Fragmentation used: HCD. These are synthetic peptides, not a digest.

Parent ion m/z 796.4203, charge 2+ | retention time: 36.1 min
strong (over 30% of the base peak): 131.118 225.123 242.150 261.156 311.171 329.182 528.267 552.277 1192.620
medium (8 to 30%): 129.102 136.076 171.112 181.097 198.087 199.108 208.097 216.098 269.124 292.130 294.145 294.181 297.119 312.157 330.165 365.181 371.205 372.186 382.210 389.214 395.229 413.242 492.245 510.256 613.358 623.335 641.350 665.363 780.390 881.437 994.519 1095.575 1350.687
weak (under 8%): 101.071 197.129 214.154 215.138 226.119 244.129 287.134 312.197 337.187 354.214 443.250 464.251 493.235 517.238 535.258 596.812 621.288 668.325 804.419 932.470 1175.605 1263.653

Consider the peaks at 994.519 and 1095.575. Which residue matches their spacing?
The peaks are 101.056 apart, matching threonine (T) with residue mass 101.048.

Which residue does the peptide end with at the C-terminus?
Lysine, written K.

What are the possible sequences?
LQSAPTLTDIYQNK
Match confidence: 99%

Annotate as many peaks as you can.
| m/z | ion |
|---|---|
| 101.07 | immonium Q |
| 129.10 | y1-H2O |
| 136.08 | immonium Y |
| 171.11 | internal-PT-CO |
| 181.10 | internal-PT-H2O |
| 197.13 | internal-TL-H2O |
| 198.09 | internal-QS-H2O |
| 199.11 | internal-PT |
| 214.15 | a2 |
| 215.14 | internal-TL |
| 216.10 | internal-QS |
| 225.12 | b2-NH3 |
| 242.15 | b2 |
| 244.13 | y2-NH3 |
| 261.16 | y2 |
| 269.12 | internal-QSA-H2O |
| 287.13 | internal-QSA |
| 292.13 | internal-YQ |
| 311.17 | b3-H2O |
| 312.16 | b3-NH3 |
| 329.18 | b3 |
| 330.17 | internal-LTD |
| 371.21 | y3-H2O |
| 372.19 | y3-NH3 |
| 382.21 | b4-H2O |
| 389.21 | y3 |
| 413.24 | internal-PTLT |
| 443.25 | internal-LTDI |
| 528.27 | internal-PTLTD |
| 552.28 | y4 |
| 596.81 | y10²⁺ |
| 641.35 | internal-PTLTDI |
| 665.36 | y5 |
| 780.39 | y6 |
| 881.44 | y7 |
| 994.52 | y8 |
| 1095.58 | y9 |
| 1192.62 | y10 |
| 1263.65 | y11 |
| 1350.69 | y12 |

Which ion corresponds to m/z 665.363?
Assignment for m/z 665.363: y5, i.e. the last 5 residues (IYQNK), charge 1+.